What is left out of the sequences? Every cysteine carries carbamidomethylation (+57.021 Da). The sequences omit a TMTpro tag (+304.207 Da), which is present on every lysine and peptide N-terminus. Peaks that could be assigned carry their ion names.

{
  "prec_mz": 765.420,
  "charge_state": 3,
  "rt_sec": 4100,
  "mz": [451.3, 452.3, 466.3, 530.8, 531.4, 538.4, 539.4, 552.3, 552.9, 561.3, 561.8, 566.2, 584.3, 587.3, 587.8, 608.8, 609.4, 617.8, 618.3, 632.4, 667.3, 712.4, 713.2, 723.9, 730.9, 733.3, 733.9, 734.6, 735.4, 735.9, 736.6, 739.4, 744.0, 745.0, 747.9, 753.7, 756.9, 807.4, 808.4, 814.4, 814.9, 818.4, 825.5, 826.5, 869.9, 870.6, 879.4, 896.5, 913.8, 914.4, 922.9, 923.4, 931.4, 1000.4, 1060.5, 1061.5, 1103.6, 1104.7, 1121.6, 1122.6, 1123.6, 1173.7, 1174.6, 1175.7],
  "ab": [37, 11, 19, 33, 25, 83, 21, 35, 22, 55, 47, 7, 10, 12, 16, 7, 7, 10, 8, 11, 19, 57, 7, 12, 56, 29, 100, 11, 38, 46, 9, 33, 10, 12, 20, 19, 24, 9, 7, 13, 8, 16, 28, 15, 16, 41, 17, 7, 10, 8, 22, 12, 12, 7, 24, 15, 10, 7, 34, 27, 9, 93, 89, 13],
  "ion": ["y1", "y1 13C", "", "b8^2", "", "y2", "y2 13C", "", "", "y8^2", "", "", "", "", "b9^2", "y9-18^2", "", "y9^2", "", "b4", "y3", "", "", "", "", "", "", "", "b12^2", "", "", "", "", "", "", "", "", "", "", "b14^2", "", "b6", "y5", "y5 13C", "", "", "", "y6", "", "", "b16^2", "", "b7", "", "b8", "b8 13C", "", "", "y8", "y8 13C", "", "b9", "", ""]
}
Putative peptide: NGGVGEIELPQAGTESK [secure]
Modified residues: only the fixed ones
Monoisotopic mass: 2293.2411 Da
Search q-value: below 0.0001
Organism: Streptomyces formicae

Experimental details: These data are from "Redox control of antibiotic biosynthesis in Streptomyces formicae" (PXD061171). Biological source: Streptomyces formicae. The protease here was trypsin. Precursors were fragmented using CID; instrument: Orbitrap Eclipse. Fragment masses are of low resolution, good to about 0.5 m/z.